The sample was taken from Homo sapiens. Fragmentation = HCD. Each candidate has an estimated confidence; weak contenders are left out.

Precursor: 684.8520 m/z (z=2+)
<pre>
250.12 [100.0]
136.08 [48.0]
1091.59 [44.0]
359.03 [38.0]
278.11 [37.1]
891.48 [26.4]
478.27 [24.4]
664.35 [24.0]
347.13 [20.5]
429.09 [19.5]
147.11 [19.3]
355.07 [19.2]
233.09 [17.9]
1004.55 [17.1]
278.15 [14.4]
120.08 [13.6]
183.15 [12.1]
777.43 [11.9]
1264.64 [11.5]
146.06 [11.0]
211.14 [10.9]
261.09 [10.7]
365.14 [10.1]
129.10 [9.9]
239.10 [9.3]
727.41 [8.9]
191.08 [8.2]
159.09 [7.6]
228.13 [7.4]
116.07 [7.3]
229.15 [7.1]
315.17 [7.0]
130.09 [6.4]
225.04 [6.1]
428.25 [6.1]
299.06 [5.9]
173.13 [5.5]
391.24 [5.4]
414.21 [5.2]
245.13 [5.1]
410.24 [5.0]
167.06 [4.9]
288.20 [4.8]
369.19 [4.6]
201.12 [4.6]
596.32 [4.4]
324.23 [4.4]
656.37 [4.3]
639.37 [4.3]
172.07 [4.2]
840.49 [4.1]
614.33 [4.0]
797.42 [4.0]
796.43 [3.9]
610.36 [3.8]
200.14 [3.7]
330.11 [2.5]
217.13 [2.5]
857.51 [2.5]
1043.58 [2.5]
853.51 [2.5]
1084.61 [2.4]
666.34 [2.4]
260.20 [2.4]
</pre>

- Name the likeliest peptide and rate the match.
  NYSLNLWSIMK, almost certain, 99%

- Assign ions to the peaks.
  129.10 = y(1)-H2O+, 130.09 = y(1)-NH3+, 136.08 = immonium Y, 147.11 = y(1)+, 159.09 = immonium W, 173.13 = internal SL-CO, 200.14 = internal LN-CO, 201.12 = internal SL, 228.13 = internal LN, 250.12 = a(2)+, 261.09 = b(2)-NH3+, 278.11 = b(2)+, 278.15 = y(2)+, 315.17 = internal SLN, 347.13 = b(3)-H2O+, 365.14 = b(3)+, 391.24 = y(3)+, 414.21 = internal NLW, 428.25 = internal SLNL, 478.27 = y(4)+, 664.35 = y(5)+, 777.43 = y(6)+, 891.48 = y(7)+, 1004.55 = y(8)+, 1091.59 = y(9)+

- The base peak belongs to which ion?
  m/z 250.12, ion a(2)+, the first 2 residues (NY), charge 1+, minus CO.

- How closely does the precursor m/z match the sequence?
  The mass error is -1.0 ppm, as the calculated m/z is 684.8527.

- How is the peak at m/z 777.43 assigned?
  That peak, m/z 777.43, is y(6)+: the last 6 residues (LWSIMK), charge 1+.

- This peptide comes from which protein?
  Oxysterol-binding protein 1 (OSBP, P22059), residues 414 to 424 (not unique: other genes encoding it, 1).